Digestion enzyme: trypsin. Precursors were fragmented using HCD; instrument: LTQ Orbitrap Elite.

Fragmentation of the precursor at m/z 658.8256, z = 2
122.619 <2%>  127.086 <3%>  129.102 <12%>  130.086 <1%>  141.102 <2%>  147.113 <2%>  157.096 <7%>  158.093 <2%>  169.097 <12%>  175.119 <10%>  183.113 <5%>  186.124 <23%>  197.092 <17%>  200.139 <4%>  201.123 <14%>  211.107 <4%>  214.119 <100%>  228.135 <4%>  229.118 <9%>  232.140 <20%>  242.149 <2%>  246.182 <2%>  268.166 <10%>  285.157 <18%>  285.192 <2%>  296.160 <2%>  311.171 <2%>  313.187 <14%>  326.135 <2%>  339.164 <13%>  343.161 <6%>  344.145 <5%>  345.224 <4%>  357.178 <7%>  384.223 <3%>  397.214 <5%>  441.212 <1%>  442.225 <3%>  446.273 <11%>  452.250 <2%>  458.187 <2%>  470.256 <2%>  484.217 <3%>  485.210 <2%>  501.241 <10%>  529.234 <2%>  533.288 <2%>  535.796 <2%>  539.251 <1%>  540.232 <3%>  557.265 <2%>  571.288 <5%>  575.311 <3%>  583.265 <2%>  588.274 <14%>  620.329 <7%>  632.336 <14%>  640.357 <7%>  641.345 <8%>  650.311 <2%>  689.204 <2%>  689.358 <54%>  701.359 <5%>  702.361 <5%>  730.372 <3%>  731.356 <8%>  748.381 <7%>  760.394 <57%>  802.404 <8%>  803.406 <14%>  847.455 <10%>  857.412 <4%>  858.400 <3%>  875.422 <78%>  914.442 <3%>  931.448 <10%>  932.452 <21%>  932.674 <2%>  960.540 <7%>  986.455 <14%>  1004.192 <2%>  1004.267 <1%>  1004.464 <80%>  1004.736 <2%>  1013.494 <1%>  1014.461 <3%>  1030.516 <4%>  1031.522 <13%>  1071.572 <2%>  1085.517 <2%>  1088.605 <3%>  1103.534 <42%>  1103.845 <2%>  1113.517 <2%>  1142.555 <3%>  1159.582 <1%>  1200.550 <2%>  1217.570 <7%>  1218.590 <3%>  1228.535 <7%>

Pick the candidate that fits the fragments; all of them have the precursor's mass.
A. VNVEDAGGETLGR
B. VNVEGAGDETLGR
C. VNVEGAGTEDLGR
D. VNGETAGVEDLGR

A
Count of matched b and y ions: 16 for A, 14 for B, 13 for C and 9 for D.

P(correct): 99%
Assignments: 214.12 is b2, 1004.46 is y10, 875.42 is y9, 760.39 is y8, 689.36 is y7, 1103.53 is y11, 186.12 is a2, 232.14 is y2, 197.09 is b2-17, 986.46 is y10-18, 201.12 is int. VE-28, 313.19 is b3, 632.34 is y6, 446.27 is y4, 175.12 is y1, 229.12 is int. VE, 1217.57 is y12, 343.16 is int. NVE, 344.15 is int. VED, 211.11 is int. VE-18, 345.22 is y3, 857.41 is y9-18, 575.31 is y5, 858.40 is y9-17, 442.23 is b4, 540.23 is b5-17, 296.16 is b3-17, 326.14 is int. VED-18, 158.09 is y1-17, 458.19 is int. NVED, 1200.55 is y12-17, 1085.52 is b11, 285.19 is a3, 650.31 is prec-17(2+), 539.25 is b5-18
Likely interfering peptide: GVQVETISPGDGR (2+), giving 157.10 is b2, 285.16 is b3, 384.22 is b4, 501.24 is y5, 588.27 is y6, 701.36 is y7, 802.40 is y8, 931.45 is y9, 1030.52 is y10